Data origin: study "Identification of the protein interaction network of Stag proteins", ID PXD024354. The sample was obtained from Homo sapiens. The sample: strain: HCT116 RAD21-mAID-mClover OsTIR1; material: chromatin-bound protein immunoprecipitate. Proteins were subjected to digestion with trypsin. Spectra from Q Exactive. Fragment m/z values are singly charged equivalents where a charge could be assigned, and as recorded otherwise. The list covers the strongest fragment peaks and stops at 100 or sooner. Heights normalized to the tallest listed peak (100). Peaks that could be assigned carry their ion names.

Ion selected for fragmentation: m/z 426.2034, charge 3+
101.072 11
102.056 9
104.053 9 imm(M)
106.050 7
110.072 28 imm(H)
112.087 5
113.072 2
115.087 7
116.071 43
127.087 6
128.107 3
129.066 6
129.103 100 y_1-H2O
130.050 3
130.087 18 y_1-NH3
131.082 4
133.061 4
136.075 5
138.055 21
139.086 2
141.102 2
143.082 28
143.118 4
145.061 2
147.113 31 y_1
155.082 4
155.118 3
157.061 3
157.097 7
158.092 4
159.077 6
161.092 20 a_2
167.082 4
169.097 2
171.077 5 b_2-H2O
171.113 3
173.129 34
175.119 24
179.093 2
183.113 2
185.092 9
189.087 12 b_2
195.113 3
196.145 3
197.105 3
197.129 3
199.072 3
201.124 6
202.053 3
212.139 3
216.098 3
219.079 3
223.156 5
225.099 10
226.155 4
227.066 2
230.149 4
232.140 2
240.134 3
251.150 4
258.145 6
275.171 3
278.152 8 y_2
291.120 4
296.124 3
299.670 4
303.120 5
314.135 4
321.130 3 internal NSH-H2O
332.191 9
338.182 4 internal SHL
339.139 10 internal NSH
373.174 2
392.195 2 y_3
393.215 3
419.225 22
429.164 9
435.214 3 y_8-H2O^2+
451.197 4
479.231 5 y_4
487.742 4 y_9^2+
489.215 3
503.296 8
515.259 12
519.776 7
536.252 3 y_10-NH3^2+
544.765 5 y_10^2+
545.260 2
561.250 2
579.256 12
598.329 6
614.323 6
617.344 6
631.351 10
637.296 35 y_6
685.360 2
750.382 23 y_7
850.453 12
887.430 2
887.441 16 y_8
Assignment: STNSHLGTSNMK
Assignment confidence: 0.99
Next best: none
Modified residues: none; Calculated monoisotopic mass: 1275.5877 Da; Mass error: +0.5 ppm; Species: Homo sapiens; Neutral mass: 1275.588 Da; Stretches of unproven order: S1-T2, G7-T8